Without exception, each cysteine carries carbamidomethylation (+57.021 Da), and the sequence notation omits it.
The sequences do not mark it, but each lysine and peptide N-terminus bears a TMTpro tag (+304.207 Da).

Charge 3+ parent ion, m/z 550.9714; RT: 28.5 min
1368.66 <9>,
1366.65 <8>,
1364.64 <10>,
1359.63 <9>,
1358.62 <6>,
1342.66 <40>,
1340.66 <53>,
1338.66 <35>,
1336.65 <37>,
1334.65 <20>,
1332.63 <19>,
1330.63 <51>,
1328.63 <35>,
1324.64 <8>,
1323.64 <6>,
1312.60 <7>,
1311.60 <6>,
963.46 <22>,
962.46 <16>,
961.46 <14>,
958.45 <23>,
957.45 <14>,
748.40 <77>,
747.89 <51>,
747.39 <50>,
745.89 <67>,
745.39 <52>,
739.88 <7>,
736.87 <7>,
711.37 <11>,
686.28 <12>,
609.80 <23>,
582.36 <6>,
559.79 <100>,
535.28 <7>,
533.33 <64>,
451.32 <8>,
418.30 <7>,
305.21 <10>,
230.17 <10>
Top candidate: LDIGNTEMK and a sodium ion in place of a proton (+21.982 Da), position not fixed by the fragments
ID confidence: fairly high, 90%
Peak labels: 305.21 (whole tag); 418.30 (b1); 451.32 (y1); 533.33 (b2); 559.79 (y7²⁺); 582.36 (y2)

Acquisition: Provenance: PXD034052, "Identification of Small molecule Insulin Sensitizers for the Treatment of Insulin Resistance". Species: Mus musculus. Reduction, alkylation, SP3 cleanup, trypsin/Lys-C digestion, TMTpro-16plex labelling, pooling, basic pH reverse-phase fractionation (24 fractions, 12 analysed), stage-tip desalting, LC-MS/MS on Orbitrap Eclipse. Experimental condition: multiplex: pooled TMTpro-16plex channels of mixed experimental conditions. Enzyme used for proteolysis: trypsin. Instrument: Orbitrap Eclipse (fragmentation by HCD).